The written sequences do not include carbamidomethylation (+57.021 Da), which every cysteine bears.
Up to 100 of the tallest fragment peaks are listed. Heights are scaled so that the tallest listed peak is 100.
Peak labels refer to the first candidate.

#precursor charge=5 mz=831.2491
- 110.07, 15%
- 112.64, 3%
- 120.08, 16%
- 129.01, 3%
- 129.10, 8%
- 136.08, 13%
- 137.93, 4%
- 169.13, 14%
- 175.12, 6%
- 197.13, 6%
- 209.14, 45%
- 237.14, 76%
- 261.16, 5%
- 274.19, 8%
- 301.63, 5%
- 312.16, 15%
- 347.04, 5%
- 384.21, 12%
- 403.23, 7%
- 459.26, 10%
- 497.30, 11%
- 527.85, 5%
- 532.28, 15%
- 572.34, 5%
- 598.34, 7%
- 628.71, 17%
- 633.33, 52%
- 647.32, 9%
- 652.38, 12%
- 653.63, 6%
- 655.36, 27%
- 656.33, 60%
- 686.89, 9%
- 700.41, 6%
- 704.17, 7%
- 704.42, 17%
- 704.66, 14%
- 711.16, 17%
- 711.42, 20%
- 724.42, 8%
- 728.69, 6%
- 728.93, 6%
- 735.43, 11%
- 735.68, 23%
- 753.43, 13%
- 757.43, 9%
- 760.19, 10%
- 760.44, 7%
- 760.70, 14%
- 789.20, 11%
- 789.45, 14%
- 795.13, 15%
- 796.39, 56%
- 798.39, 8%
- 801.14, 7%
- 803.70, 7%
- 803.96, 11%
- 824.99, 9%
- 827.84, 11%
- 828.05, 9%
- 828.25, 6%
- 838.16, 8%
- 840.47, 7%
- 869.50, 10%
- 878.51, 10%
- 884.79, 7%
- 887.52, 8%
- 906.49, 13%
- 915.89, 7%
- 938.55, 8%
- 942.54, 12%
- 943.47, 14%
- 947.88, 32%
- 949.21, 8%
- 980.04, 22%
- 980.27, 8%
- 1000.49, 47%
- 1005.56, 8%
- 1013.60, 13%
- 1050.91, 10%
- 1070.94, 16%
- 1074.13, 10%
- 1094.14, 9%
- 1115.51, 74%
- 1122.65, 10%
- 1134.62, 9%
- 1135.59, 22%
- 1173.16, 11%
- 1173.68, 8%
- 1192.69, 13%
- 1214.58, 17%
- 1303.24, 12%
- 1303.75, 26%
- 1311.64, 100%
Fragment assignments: 175.12 is y1 +R; 274.19 is y2 +V; 403.23 is y3 +E; 532.28 is y4 +E; 633.33 is y5 +T; 796.39 is y6 +Y; 943.47 is y7 +F; 1000.49 is y8 +G; 1115.51 is y9 +D; 1214.58 is y10 +V; 1311.64 is y11 +P; 656.33 is y11++; 237.14 is b2 +HV; 384.21 is b3 +F; 497.30 is b4 +L; 598.34 is b5 +T; 655.36 is b6 +G; 906.49 is b9 +PPG; 1005.56 is b10 +V; 753.43 is b15++; 878.51 is b17++ +IH; 942.54 is b18++ +K; 628.71 is b18+++; 652.38 is b19+++ +A; 724.42 is b21+++ +SE; 757.43 is b22+++ +V; 795.13 is b23+++ +L; 947.88 is b28+++; 647.32 is y11-H2O++; 869.50 is b17-H2O++; 209.14 is a2; 827.84 is parent-NH3^5; 169.13 is int. VP-CO; 197.13 is int. VP; 261.16 is int. FL; 312.16 is int. PVD; 110.07 is imm. H; 120.08 is imm. F; 136.08 is imm. Y
Best hit: HVFLTGPPGVGKTTLIHKASEVLKSSGVPVDGFYTEEVR (99%)
Molecular formula: C189H299N49O56; Bonds covered: 25 of 38; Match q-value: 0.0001; Organism: Homo sapiens; Precursor neutral mass: 4151.209 Da; Stretches of unproven order: H1-V2, P7-G9, G11-L15, I16-H17, S20-E21, K24-V28

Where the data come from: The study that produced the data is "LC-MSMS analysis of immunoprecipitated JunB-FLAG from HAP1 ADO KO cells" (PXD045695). The sample comes from Homo sapiens. Conditions of this sample: strain: HAP1; material: cells; genotype: ADO knockout, transfected with JUNB-FLAG plasmid; health: chronic myelogenous leukemia derived cell line; treatment: non-targeting control siRNA; dose: 25 nM siRNA; medium: IMDM; extract: JUNB-FLAG immunoprecipitation (Flag-Trap), Arg-C digest. The mass spectrometer used was Orbitrap Eclipse, with HCD as the fragmentation method.